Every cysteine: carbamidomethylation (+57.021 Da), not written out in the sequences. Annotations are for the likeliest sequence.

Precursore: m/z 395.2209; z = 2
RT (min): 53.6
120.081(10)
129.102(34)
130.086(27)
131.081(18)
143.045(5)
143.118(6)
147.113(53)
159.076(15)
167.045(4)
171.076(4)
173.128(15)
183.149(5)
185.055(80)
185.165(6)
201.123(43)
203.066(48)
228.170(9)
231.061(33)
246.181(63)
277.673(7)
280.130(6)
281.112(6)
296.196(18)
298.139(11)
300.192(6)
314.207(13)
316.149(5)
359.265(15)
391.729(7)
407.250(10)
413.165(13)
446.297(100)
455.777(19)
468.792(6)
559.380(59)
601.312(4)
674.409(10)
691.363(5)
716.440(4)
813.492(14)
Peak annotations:
129.102: y1-18
130.086: y1-17
147.113: y1
173.128: internal IS-28
201.123: internal IS
203.066: a2
228.170: y2-18
231.061: b2
246.181: y2
296.196: internal ISI-18
300.192: internal SIV
314.207: internal ISI
316.149: a3
359.265: y3
413.165: b4-18
446.297: y4
559.380: y5
674.409: y6
Candidate sequences:
#1 DDISIVK | 99%
PTMs: none
Formula: C34H60N8O13
Calculated mass: 788.4280 Da
Precursor mass error: -0.9 ppm
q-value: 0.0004
From protein: Translation initiation factor IF-2, mitochondrial (MTIF2, P46199)
Residues: 681-687
Species: Homo sapiens

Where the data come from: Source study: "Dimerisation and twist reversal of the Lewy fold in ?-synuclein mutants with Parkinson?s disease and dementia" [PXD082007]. In terms of species, the sample is from Homo sapiens. Sample details: material: brain; extract: sarkosyl-insoluble fraction; method: label-free LC-MS/MS, Q Exactive Plus. The protease here was trypsin. Peptides were fragmented with HCD.